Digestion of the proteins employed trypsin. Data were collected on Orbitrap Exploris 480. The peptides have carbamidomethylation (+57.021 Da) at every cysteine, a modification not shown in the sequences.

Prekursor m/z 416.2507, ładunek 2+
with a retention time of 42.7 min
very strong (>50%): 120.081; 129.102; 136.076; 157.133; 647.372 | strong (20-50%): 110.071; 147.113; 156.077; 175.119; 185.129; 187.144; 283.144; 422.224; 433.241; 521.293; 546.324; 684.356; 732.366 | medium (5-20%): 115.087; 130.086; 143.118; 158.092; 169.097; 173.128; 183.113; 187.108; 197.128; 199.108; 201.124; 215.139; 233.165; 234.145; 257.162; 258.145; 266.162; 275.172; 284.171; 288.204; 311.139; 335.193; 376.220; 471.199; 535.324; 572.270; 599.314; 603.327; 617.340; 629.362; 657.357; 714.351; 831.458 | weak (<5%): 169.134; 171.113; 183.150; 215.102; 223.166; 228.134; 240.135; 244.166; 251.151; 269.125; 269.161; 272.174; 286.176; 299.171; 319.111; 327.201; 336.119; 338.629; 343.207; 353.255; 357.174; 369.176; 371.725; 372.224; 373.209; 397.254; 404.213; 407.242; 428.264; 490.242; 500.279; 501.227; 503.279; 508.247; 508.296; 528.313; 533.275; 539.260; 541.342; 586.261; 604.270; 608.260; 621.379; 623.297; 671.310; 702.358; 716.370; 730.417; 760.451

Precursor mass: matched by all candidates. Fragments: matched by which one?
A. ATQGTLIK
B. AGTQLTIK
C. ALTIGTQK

C. A count of matched b and y ions gives 2 for A, 2 for B and 9 for C.

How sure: 0.99
Explained peaks:
147.113: y1
275.172: y2
376.220: y3
433.241: y4
546.324: y5
647.372: y6
760.451: y7
185.129: b2
286.176: b3
129.102: y1-H2O
130.086: y1-NH3
257.162: y2-H2O
258.145: y2-NH3
528.313: y5-H2O
629.362: y6-H2O
371.725: y7-H2O^2
157.133: a2
407.242: parent-H2O^2
373.209: int. TIGT